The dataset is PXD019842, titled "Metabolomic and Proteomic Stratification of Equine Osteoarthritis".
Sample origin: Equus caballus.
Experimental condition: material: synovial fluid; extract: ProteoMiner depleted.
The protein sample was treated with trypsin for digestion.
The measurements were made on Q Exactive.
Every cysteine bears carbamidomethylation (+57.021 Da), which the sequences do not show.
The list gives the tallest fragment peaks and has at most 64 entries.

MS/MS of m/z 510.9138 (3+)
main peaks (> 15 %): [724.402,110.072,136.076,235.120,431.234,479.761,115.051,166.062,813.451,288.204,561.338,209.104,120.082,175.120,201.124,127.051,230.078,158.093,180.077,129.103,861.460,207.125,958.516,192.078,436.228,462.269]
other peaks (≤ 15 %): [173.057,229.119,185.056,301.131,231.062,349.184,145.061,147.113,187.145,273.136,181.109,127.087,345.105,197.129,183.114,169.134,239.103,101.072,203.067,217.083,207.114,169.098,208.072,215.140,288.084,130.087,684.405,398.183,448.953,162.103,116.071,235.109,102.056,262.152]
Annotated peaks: 724.402 y6, 110.072 immonium H, 136.076 immonium Y, 235.120 PH internal, 431.234 y7 2+, 479.761 y8 2+, 115.051 b2, 561.338 y5, 175.120 y1, 201.124 LS internal, 230.078 b3, 158.093 y1-NH3, 861.460 y7, 207.125 PH-CO internal, 958.516 y8, 462.269 y4, 173.057 GD internal, 229.119 DL internal, 301.131 HY internal, 231.062 DD internal, 349.184 y3, 145.061 GD-CO internal, 273.136 HY-CO internal, 345.105 b4, 183.114 LS-H2O internal, 203.067 DD-CO internal, 288.084 GDD internal, 398.183 PHY internal, 262.152 y2
Matches:
* GGDDLDPHYVLSSR (99%)
Modifications: none
Calculated monoisotopic mass: 1529.7110 Da
Matched intensity: 65%
Bond coverage: 11 of 13
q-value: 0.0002
Protein match: Creatine kinase M-type (CKM, F7BR99)
Position in protein: 117-130
Species: Equus caballus
Neutral mass: 1529.720 Da
Residues the ladder does not order: L5-D6